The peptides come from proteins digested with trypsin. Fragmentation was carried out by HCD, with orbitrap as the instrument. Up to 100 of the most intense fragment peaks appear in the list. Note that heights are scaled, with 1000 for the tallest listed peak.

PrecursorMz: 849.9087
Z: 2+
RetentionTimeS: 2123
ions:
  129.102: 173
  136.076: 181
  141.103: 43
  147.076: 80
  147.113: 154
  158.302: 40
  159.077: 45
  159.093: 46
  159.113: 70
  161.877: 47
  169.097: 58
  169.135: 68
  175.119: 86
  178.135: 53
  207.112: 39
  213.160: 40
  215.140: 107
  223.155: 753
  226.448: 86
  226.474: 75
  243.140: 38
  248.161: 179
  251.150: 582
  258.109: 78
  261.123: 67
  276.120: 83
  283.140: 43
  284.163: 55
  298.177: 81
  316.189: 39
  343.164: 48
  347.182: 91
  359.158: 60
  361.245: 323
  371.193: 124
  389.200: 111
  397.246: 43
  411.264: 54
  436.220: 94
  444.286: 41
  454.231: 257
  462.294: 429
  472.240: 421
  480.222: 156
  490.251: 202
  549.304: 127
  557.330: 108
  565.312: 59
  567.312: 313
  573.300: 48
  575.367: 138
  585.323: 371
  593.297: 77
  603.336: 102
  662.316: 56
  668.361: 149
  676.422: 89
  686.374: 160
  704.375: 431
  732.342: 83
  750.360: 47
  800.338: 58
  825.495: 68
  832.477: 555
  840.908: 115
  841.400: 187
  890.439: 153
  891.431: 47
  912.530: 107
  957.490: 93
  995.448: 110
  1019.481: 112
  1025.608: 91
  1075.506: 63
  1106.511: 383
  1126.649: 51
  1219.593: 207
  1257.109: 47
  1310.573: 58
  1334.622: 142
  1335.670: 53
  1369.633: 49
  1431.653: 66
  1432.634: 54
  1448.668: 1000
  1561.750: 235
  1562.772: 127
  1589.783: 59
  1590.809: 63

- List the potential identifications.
  HINDLSEADWETLR
Probability: 99%

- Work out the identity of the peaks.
    1448.668 y12
  223.155 a2
  251.150 b2
  704.375 y5
  1106.511 y9
  1561.750 y13
  1219.593 y10
  841.400 precursor-NH3++
  480.222 b4
  890.439 y7
  1334.622 y11
  840.908 precursor-H2O++
  1019.481 y8
  995.448 b9
  215.140 internal-TL
  347.182 b3-H2O
  175.119 y1
  1431.653 y12-NH3
  1310.573 b11
  343.164 internal-IND
  159.093 immonium W

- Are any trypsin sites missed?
  Zero.

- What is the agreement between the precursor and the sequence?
  Referenced to the computed m/z of 849.9077, the error is +1.1 ppm.

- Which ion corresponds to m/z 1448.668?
  m/z 1448.668 is labelled y12, which refers to the last 12 residues (NDLSEADWETLR), charge 1+.